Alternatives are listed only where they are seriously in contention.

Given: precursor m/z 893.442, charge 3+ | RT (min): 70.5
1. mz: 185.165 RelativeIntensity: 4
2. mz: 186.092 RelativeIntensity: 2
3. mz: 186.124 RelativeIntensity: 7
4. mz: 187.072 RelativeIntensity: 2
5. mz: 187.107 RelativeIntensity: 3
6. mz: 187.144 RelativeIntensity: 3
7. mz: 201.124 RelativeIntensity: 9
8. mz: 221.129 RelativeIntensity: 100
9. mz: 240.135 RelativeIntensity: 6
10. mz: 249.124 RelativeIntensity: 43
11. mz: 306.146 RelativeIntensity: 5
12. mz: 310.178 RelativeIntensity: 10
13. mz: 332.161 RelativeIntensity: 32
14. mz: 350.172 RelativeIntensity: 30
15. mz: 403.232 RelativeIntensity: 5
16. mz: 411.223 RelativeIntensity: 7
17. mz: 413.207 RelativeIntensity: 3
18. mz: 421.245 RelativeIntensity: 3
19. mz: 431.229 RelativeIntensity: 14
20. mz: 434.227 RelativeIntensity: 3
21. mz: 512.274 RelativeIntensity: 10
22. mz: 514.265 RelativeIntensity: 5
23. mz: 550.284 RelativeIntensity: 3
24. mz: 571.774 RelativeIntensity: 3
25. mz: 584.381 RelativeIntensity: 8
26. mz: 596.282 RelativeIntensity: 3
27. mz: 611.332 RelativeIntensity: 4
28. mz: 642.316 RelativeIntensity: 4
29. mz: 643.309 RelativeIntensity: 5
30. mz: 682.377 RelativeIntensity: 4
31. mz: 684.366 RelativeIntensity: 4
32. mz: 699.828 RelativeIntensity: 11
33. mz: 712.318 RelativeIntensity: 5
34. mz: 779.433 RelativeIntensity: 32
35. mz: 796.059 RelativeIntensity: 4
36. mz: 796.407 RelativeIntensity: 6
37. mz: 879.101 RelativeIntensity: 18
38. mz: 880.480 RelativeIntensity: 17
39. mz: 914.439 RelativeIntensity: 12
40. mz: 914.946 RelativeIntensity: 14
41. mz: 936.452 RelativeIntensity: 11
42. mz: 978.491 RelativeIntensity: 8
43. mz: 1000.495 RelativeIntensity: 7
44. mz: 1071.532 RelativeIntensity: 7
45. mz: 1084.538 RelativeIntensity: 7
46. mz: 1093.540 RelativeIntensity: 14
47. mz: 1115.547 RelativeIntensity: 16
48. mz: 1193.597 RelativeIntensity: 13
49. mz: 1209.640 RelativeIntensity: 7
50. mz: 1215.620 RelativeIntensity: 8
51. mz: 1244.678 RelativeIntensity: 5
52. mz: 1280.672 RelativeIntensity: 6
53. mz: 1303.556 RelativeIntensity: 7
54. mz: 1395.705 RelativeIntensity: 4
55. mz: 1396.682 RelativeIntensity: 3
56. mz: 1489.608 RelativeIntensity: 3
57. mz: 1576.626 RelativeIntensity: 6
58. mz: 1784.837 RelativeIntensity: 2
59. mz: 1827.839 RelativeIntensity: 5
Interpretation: TFTVTEKPEVIDASELTPAVTTYK plus a calcium ion in place of two protons (+37.947 Da), site not determined (0.90)
Protein's organism: Streptococcus sp.
Precursor neutral mass: 2677.304 Da
Labelled peaks: {"int. DA": 187.072, "int. TV": 201.124, "a_2": 221.129, "b_2": 249.124, "y_2": 310.178, "b_3-H2O": 332.161, "b_3": 350.172, "y_3": 411.223, "b_4-H2O": 431.229, "y_4": 512.274, "b_5": 550.284, "b_11(2+)": 642.316, "y_6": 682.377, "b_12(2+)": 699.828, "y_7": 779.433, "y_8": 880.480, "y_17(2+)": 936.452, "y_18(2+)": 1000.495, "y_20(2+)": 1115.547, "y_11": 1209.640, "y_12": 1280.672, "y_13": 1395.705}

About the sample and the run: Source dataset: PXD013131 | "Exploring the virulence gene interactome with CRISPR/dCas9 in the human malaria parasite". Organism(s): Plasmodium falciparum 3D7. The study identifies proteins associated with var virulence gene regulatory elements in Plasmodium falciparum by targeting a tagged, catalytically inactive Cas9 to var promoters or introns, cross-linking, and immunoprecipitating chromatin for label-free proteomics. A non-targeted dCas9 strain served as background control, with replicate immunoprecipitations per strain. Sample conditions: strain: 3D7. The protein sample was treated with trypsin for digestion. These are HCD spectra acquired on Q Exactive HF-X.